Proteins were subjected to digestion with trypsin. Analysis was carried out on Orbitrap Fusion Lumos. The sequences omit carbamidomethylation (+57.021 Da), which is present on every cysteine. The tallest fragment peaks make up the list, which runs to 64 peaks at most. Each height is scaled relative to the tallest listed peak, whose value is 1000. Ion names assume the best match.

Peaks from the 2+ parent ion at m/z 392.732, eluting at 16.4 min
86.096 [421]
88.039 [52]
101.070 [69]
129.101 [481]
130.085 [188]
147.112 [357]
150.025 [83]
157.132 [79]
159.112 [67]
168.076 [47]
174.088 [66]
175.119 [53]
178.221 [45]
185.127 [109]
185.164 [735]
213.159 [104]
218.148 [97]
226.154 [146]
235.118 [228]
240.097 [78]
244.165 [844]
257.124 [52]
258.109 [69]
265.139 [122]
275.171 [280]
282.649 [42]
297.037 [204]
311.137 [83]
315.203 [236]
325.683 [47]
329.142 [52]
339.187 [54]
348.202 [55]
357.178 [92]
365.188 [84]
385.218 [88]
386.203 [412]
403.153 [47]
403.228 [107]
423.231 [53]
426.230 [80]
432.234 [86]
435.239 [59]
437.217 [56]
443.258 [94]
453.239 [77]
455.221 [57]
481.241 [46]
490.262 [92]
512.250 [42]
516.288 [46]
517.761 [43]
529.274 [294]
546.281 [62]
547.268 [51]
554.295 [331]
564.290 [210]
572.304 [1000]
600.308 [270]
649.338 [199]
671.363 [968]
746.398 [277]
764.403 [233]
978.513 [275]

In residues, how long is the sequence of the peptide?
Peptide length = 7 residues.

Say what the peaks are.
147.112 -> y1 +K, 244.165 -> y2 +P, 315.203 -> y3 +A, 443.258 -> y4 +Q, 572.304 -> y5 +E, 671.363 -> y6 +V, 213.159 -> b2 +LV, 129.101 -> y1-H2O, 130.085 -> y1-NH3, 226.154 -> y2-H2O, 426.230 -> y4-NH3, 554.295 -> y5-H2O, 453.239 -> b4-NH3, 185.164 -> a2, 240.097 -> int. EQ-H2O, 258.109 -> int. EQ, 329.142 -> int. EQA, 357.178 -> int. VEQ, 86.096 -> immonium L/I, 101.070 -> immonium Q

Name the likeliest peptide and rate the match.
{"LVEQAPK": "near certain, 99%"}
Likely interfering peptide: NSKPHISVDTSQGAK, charge 4, m/z 392.96; its peaks: 218.148 -> y2, 275.171 -> y3, 403.228 -> y4, 490.262 -> y5, 764.403 -> b7